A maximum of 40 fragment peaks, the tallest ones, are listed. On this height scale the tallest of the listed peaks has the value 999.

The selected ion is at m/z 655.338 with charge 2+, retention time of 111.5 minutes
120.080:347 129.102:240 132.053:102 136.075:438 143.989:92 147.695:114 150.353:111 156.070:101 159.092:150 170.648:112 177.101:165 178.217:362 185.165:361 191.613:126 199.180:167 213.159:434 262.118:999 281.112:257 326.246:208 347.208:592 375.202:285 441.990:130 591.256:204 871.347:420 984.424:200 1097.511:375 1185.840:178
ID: IVLLMDFDSEK (90%)
Modifications: none; Elemental formula: C59H96N12O19S; Calculated mass: 1308.6635 Da; Explained intensity: 36%; Backbone bonds with an ion: 3 of 10; From protein: Vacuolar protein sorting-associated protein 41 homolog (VPS41, P49754); Position in protein: 556-566; Measured neutral mass: 1308.661 Da
Explained peaks:
120.080 347 imm F
129.102 240 y1-H2O
132.053 102 unassigned
136.075 438 unassigned
143.989 92 unassigned
147.695 114 unassigned
150.353 111 unassigned
156.070 101 unassigned
159.092 150 unassigned
170.648 112 unassigned
177.101 165 unassigned
178.217 362 unassigned
185.165 361 a2
191.613 126 unassigned
199.180 167 unassigned
213.159 434 b2
262.118 999 unassigned
281.112 257 unassigned
326.246 208 b3
347.208 592 unassigned
375.202 285 unassigned
441.990 130 unassigned
591.256 204 unassigned
871.347 420 y7
984.424 200 y8
1097.511 375 y9
1185.840 178 unassigned

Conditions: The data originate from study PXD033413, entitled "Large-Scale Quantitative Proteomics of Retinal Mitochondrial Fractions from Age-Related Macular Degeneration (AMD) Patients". Sampled organism(s): Homo sapiens. The sample: material: retinal pigment epithelium, organelle-enriched fraction; clinical group: no AMD (Minnesota Grading System stage 1). Enzyme: trypsin. Recorded on Orbitrap Fusion Lumos.